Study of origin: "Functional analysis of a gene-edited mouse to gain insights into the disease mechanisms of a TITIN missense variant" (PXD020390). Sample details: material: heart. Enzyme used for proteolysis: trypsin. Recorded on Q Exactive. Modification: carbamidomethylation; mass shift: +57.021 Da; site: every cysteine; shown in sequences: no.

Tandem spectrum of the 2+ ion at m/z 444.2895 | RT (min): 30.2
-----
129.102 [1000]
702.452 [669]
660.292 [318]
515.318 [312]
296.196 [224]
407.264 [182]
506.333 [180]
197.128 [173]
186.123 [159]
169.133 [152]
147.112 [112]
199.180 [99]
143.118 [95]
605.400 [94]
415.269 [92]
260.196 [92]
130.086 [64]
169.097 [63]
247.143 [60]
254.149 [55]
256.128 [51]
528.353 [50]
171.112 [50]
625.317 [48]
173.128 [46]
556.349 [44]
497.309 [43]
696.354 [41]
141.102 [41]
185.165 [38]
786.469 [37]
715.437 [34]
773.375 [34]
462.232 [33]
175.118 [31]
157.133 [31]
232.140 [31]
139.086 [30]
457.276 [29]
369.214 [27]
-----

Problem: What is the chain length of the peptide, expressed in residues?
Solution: Length: 8 residues.

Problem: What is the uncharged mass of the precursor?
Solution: Neutral mass = 2 × (m/z − 1.00728) = 886.564 Da.

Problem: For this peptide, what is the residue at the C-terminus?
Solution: K = lysine.

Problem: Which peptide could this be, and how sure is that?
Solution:
1. GKPVVFLK (99%)

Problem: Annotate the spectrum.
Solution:
  147.112 y1
  260.196 y2
  407.264 y3
  506.333 y4
  605.400 y5
  702.452 y6
  186.123 b2
  129.102 y1-18
  130.086 y1-17
  169.097 b2-17
  296.196 internal PVV
  556.349 internal PVVFL